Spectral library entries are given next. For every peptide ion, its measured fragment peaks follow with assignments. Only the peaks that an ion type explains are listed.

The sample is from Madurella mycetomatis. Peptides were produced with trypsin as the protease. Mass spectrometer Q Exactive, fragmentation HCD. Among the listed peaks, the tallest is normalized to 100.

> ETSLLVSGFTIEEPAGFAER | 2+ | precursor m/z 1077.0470
  175.12,25 y1
  201.12,14 internal SL
  213.09,8 b2-H2O
  226.12,7 internal PAG
  231.10,7 b2
  284.16,13 internal TSL-H2O
  296.20,7 internal SLL-H2O
  300.12,32 b3-H2O
  302.17,10 internal TSL
  314.21,10 internal SLL
  318.13,18 b3
  413.20,32 b4-H2O
  415.25,14 internal TSLL
  431.21,8 b4
  516.31,8 a5
  526.29,16 b5-H2O
  544.30,8 b5
  730.35,11 y7-NH3
  747.38,100 y7
  876.42,23 y8
  1005.46,29 y9
  1118.55,21 y10
  1219.61,41 y11
  1366.65,13 y12
  1423.69,38 y13
  1510.72,88 y14
  1722.89,15 y16
Certainty: good, 90%

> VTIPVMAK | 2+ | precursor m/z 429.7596
  147.11,31 y1
  169.13,58 internal PV-CO
  173.13,40 a2
  175.09,6 internal MA-CO
  183.11,32 b2-H2O
  183.15,9 internal IP-CO
  187.14,20 internal TI-CO
  197.13,96 internal PV
  200.14,10 y2-H2O
  201.12,30 b2
  203.08,6 internal MA
  211.14,14 internal IP
  215.14,5 internal TI
  218.15,39 y2
  273.16,9 y5++
  296.20,4 b3-H2O
  302.15,3 internal VMA
  310.21,11 internal IPV
  328.17,48 internal PVM
  349.19,76 y3
  399.20,30 internal PVMA
  441.25,4 internal IPVM
  448.26,18 y4
  545.31,100 y5
  658.39,15 y6
  759.44,7 y7
Certainty: firm, 99%

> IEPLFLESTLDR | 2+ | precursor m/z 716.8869
  175.12,47 y1
  183.15,60 internal PL-CO
  211.14,47 internal PL
  215.14,33 a2
  217.08,8 internal ES
  233.17,15 internal LF-CO
  243.13,26 b2
  261.16,12 internal LF
  358.21,24 internal PLF
  504.27,11 y4
  591.31,27 y5
  720.35,58 y6
  816.41,10 y7-NH3
  833.44,61 y7
  980.51,100 y8
  1093.60,23 y9
  1094.60,26 y9 M+1
  1190.65,42 y10
Certainty: firm, 99%

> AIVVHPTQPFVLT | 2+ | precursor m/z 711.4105
  157.13,40 a2
  185.13,34 b2
  215.14,22 y2-H2O
  233.15,19 y2
  284.20,35 b3
  327.17,16 internal PTQ
  336.20,15 internal VVH
  344.20,17 internal PFV
  383.26,18 b4
  492.33,24 a5
  520.32,50 b5
  718.43,12 b7
  828.47,18 b8-H2O
  846.49,100 b8
  1090.60,38 b10
Certainty: firm, 99%

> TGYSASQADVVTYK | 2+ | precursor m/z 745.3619
  147.11,57 y1
  159.08,52 b2
  201.12,27 internal VT
  216.10,42 internal SQ
  322.14,30 b3
  411.22,100 y3
  510.29,65 y4
  609.36,61 y5
  795.43,36 y7
  923.48,46 y8
  1010.51,67 y9
  1168.59,47 y11
Certainty: firm, 99%